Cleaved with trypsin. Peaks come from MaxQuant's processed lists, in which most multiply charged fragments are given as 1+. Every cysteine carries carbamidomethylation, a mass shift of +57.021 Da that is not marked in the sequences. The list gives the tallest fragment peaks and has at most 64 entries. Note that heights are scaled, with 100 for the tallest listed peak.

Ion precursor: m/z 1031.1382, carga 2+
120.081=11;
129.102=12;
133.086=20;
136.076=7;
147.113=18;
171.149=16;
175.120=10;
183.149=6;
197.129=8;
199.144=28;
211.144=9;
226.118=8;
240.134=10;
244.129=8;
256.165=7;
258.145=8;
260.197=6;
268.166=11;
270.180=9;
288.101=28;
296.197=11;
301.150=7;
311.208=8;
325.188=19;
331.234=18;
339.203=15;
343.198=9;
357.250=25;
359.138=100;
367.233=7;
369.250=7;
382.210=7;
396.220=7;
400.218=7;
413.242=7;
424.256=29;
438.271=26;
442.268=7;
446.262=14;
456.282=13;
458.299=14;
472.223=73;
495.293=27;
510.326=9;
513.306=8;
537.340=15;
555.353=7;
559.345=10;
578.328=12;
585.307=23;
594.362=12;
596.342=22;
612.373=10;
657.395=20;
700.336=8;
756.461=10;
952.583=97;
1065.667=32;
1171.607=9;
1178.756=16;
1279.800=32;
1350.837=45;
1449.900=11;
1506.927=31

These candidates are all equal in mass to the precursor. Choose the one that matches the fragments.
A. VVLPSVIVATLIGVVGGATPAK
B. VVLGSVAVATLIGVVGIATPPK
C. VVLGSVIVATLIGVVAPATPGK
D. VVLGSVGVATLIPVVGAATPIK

The answer is VVLGSVGVATLIPVVGAATPIK, option D. Matches among the b and y ions: 2 for A, 9 for B, 7 for C and 18 for D.

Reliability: 99%
Labelled peaks: 952.583 = y10 | 1350.837 = y14 | 1065.667 = y11 | 1279.800 = y13 | 1506.927 = y16 | 424.256 = int PVVGA | 199.144 = b2 | 495.293 = int PVVGAA | 438.271 = b5-H2O | 357.250 = y3 | 657.395 = y7 | 147.113 = y1 | 171.149 = a2 | 1178.756 = y12 | 537.340 = b6-H2O | 458.299 = y4 | 456.282 = b5 | 594.362 = b7-H2O | 129.102 = y1-H2O | 1449.900 = y15 | 296.197 = int PVV | 240.134 = int LGS-H2O | 756.461 = y8 | 612.373 = b7 | 211.144 = int IP | 270.180 = int VLG | 343.198 = int SVGV | 197.129 = int PV | 226.118 = int GSV-H2O | 258.145 = int LGS | 244.129 = int GSV | 256.165 = int VGV | 301.150 = int GSVG | 369.250 = b4 | 555.353 = b6 | 260.197 = y2 | 183.149 = int IP-CO